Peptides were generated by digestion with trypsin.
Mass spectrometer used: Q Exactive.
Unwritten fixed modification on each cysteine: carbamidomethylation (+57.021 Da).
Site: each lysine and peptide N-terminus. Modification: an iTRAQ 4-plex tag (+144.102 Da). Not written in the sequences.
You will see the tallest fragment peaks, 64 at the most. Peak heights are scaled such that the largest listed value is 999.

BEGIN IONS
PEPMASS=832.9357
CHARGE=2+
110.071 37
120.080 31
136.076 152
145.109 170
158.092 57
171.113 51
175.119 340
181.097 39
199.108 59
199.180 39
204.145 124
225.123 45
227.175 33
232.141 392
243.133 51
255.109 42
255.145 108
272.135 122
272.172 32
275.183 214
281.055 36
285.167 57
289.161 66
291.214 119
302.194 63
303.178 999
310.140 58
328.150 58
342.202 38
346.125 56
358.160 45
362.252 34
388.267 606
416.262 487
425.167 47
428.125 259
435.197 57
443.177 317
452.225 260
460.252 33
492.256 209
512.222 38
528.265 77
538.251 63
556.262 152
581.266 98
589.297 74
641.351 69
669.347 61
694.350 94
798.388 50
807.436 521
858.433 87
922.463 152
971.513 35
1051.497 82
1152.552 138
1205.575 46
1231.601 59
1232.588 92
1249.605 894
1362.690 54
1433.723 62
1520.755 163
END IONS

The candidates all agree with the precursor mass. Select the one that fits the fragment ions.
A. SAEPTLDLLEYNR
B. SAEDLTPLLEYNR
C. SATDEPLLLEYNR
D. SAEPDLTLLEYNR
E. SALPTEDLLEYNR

E, which is SALPTEDLLEYNR. Totals of matched b and y ions: 13 for A, 12 for B, 12 for C, 12 for D and 17 for E.

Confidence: almost certain, 99%
Labelled peaks: 303.178 = b2+ | 1249.605 = y10+ | 388.267 = a3+ | 807.436 = y6+ | 416.262 = b3+ | 232.141 = b1+ | 175.119 = y1+ | 443.177 = PTED internal | 452.225 = y3+ | 275.183 = a2+ | 145.109 = cleaved tag | 136.076 = imm Y | 922.463 = y7+ | 556.262 = PTEDL internal | 1152.552 = y9+ | 204.145 = a1+ | 272.135 = y2-NH3+ | 581.266 = y4+ | 694.350 = y5+ | 1232.588 = y10-NH3+ | 858.433 = b7+ | 1051.497 = y8+ | 289.161 = y2+ | 1433.723 = y12+ | 669.347 = PTEDLL internal | 1231.601 = y10-H2O+ | 199.108 = PT internal | 310.140 = PTE-H2O internal | 328.150 = PTE internal | 158.092 = y1-NH3+ | 285.167 = b2-H2O+ | 435.197 = y3-NH3+ | 346.125 = TED internal | 1362.690 = y11+ | 171.113 = PT-CO internal | 243.133 = LE internal | 225.123 = LE-H2O internal | 358.160 = EDL internal | 199.180 = LL-CO internal | 181.097 = PT-H2O internal | 342.202 = DLL internal | 971.513 = b8+ | 227.175 = LL internal